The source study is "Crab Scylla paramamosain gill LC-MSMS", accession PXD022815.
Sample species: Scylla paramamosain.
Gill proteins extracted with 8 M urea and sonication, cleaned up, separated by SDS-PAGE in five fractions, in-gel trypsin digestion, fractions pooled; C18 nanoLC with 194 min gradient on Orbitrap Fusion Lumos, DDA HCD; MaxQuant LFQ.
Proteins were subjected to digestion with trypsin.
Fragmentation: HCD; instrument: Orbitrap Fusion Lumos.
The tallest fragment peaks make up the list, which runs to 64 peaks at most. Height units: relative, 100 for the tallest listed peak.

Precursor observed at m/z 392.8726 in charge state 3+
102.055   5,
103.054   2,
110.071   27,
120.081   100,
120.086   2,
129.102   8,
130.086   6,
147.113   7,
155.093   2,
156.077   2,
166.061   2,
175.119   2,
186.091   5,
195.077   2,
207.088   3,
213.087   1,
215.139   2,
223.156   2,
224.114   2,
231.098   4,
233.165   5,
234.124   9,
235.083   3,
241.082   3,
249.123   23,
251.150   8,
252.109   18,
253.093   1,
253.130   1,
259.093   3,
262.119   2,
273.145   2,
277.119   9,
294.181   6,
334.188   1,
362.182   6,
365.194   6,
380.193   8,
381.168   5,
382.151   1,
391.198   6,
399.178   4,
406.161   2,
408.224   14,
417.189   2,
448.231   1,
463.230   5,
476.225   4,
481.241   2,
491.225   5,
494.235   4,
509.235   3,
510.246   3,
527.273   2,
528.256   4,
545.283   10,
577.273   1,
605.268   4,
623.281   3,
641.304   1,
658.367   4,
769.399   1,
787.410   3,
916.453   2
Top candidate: IFEELHNFK
Chance of being right: 99%
Not ruled out: -
Chemical formula: C56H81N13O15
Calculated mass: 1175.5975 Da
Mass error: -1.3 ppm
Protein match: Tyrosinase copper-binding domain-containing protein (O3P69_015327, A0AAW0T6A2)
Protein positions: 656-664
Species: Scylla paramamosain
Precursor neutral mass: 1175.596 Da
Order not fixed by the main ion series: I1-F2
Labelled peaks: 102.055 [Imm-E] | 110.071 [Imm-H] | 120.081 [Imm-F] | 129.102 [y1-H2O] | 130.086 [y1-NH3] | 147.113 [y1] | 223.156 [int(LH-CO)] | 224.114 [int(HN-CO)] | 231.098 [int(EE-CO)] | 233.165 [a2] | 234.124 [int(NF-CO)] | 241.082 [int(EE-H2O)] | 249.123 [int(FE-CO)] | 251.150 [int(LH)] | 252.109 [int(HN)] | 259.093 [int(EE)] | 262.119 [int(NF)] | 273.145 [y4 2+] | 277.119 [int(FE)] | 294.181 [y2] | 362.182 [int(ELH-H2O)] | 365.194 [int(LHN)] | 380.193 [int(ELH)] | 391.198 [y3-NH3] | 399.178 [int(HNF)] | 406.161 [int(FEE)] | 408.224 [y3] | 494.235 [int(ELHN)] | 509.235 [int(EELH)] | 527.273 [y4-H2O] | 528.256 [y4-NH3] | 545.283 [y4] | 658.367 [y5] | 787.410 [y6] | 916.453 [y7]